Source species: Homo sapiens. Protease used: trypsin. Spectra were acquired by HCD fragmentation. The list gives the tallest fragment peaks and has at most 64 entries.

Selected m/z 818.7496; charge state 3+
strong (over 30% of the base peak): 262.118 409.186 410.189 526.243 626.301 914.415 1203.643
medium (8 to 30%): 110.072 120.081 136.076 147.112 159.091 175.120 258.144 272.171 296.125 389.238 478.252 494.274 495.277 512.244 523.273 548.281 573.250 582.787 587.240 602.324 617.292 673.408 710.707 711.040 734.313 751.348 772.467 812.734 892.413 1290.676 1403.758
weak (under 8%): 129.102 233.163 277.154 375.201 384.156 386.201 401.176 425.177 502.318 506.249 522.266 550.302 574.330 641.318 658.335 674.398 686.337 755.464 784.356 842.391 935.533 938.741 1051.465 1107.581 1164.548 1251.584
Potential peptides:
#1 RNFTMTYHLSPGNYVVVAQTR (99%)
Molecular formula: C109H168N32O31S | Backbone bonds with an ion: 10 of 20 | Residues the ladder does not order: R1-T6, P11-N13, V17-T20
Ions assigned: 110.072 = Imm-H, 120.081 = Imm-F, 136.076 = Imm-Y, 175.120 = y1, 262.118 = int(NF), 526.243 = b8^2, 574.330 = y5, 582.787 = b9^2, 602.324 = y11^2, 617.292 = b10-18^2, 626.301 = b10^2, 673.408 = y6, 751.348 = b6, 772.467 = y7, 812.734 = precursor-18^3, 914.415 = b7, 935.533 = y8, 1051.465 = b8, 1164.548 = b9, 1203.643 = y11, 1251.584 = b10, 1290.676 = y12, 1403.758 = y13